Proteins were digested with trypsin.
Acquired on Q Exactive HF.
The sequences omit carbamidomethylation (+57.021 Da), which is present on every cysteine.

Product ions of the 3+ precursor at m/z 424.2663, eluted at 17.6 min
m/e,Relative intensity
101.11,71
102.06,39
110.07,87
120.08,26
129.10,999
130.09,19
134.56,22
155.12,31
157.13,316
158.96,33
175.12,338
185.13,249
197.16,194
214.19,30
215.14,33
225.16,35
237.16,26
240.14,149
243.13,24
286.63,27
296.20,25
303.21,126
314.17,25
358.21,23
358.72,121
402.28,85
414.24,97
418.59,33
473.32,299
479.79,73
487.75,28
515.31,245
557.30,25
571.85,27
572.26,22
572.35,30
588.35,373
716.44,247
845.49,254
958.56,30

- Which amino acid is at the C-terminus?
  It is arginine (R).

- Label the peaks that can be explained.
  [(175.12, "y1 +R"), (303.21, "y2 +K"), (716.44, "y6"), (358.72, "y6++"), (958.56, "y8 +EL"), (479.79, "y8++"), (515.31, "y9++ +A"), (571.85, "y10++ +I"), (225.16, "b2-NH3"), (296.20, "b3-NH3"), (101.11, "a1"), (214.19, "a2"), (418.59, "p-NH3+++"), (314.17, "int(IAE)"), (102.06, "immonium E"), (572.35, "y10++ isotope")]

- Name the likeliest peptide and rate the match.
  #1 KIAELLNVSKR (prob. 95%)

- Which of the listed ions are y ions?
  y1, y2, y6, y8, y9 and y10.

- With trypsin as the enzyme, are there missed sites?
  Number missed: 2, directly after K1 and K10.

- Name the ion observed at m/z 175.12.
  The identity of the m/z 175.12 peak is y1: the last residue (R), charge 1+.